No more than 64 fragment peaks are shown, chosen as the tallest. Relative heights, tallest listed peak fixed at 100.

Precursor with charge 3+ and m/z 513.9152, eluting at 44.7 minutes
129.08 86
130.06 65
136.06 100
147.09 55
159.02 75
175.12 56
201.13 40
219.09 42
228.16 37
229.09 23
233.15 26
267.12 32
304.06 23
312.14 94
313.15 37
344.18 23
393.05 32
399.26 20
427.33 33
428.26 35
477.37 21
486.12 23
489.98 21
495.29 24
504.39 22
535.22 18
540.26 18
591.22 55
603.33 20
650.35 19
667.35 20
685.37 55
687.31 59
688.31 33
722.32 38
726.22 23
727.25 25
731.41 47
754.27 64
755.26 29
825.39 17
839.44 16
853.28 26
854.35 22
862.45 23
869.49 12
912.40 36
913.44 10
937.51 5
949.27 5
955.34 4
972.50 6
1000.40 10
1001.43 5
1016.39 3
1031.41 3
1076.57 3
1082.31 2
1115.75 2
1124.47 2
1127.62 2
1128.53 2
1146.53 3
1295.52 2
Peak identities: 175.12 (y1), 312.14 (y2), 540.26 (y4), 687.31 (y5), 344.18 (y5^2+), 591.22 (b5), 754.27 (b6), 853.28 (b7), 427.33 (b7^2+), 1000.40 (b8), 825.39 (a7), 136.06 (Y immonium), 688.31 (y5 isotope), 755.26 (b6 isotope), 1001.43 (b8 isotope)
Shortlist:
  DRFDGYVFIDHR (50%)
  DRFDGYVFLDHR (50%)
Mass alone cannot separate the I and L versions.
Precursor neutral mass: 1538.724 Da

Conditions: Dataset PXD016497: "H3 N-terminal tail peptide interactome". Source species: Xenopus laevis. The sample: material: egg extract; extract: biotinylated H3.3 N-terminal tail peptide pull-down, streptavidin beads. The digest was prepared with trypsin. Instrument = Orbitrap Fusion; fragmentation = HCD. Fragment m/z values are accurate only to about 0.5.